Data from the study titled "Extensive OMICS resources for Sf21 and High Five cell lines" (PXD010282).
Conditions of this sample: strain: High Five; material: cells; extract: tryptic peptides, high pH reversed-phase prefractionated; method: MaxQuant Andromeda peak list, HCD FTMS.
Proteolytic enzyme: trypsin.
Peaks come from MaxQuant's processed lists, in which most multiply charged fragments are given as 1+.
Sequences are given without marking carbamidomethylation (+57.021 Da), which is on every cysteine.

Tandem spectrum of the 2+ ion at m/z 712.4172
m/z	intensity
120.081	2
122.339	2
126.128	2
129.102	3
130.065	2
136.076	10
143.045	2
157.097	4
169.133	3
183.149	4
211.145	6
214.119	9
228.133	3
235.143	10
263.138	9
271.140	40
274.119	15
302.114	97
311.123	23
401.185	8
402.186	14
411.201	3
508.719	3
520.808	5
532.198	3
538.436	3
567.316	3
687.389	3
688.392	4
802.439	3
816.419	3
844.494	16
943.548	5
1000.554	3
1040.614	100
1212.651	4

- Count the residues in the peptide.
  14 amino acid residues.

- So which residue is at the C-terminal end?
  R, arginine.

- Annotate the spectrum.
  129.102: a1, 157.097: b1, 183.149: internal IP-CO, 211.145: internal IP, 214.119: b2, 228.133: internal GGI, 271.140: b3, 520.808: y10^2, 688.392: y6, 844.494: y8, 943.548: y9, 1040.614: y10

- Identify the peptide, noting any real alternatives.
  - [+43.0058]-LGGIPVGVIAVETR - high, 90%

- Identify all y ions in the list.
  y6, y8, y9 and y10.